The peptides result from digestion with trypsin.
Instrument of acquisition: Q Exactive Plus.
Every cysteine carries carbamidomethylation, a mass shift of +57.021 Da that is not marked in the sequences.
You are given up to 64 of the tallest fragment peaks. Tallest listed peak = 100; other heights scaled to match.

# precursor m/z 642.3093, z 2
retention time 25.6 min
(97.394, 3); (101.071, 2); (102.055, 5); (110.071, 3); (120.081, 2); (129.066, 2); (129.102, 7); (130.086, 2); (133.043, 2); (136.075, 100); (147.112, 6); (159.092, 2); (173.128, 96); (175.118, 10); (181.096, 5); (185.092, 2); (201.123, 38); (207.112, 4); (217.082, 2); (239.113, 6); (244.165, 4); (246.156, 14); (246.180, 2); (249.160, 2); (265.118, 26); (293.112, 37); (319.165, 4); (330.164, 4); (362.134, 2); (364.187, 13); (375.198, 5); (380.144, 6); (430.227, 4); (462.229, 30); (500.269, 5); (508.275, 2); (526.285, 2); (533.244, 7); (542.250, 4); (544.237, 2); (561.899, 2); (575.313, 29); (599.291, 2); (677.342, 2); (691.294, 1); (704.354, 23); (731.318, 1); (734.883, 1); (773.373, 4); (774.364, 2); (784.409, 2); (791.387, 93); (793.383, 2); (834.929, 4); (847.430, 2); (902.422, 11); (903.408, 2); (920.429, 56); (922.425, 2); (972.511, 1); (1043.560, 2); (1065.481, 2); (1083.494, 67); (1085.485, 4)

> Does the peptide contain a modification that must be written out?
No, nothing to report.

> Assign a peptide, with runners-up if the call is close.
SLYESELSEAR [near certain, 99%]

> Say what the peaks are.
102.055 -> immonium E | 136.075 -> immonium Y | 173.128 -> a2 | 175.118 -> y1 | 201.123 -> b2 | 217.082 -> int(ES) | 246.156 -> y2 | 265.118 -> int(YE-CO) | 293.112 -> int(YE) | 330.164 -> int(SEL) | 362.134 -> int(YES-H2O) | 364.187 -> b3 | 375.198 -> y3 | 380.144 -> int(YES) | 462.229 -> y4 | 533.244 -> y9-H2O^2 | 542.250 -> y9^2 | 575.313 -> y5 | 691.294 -> b6-H2O | 704.354 -> y6 | 773.373 -> y7-H2O | 774.364 -> y7-NH3 | 791.387 -> y7 | 902.422 -> y8-H2O | 903.408 -> y8-NH3 | 920.429 -> y8 | 1065.481 -> y9-H2O | 1083.494 -> y9

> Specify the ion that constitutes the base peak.
The ion immonium Y accounts for m/z 136.075: the immonium ion of tyrosine.

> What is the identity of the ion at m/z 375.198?
The identity of the m/z 375.198 peak is y3: the last 3 residues (EAR), charge 1+.

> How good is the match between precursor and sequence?
Calculated m/z: 642.3093; error: 0.0 ppm.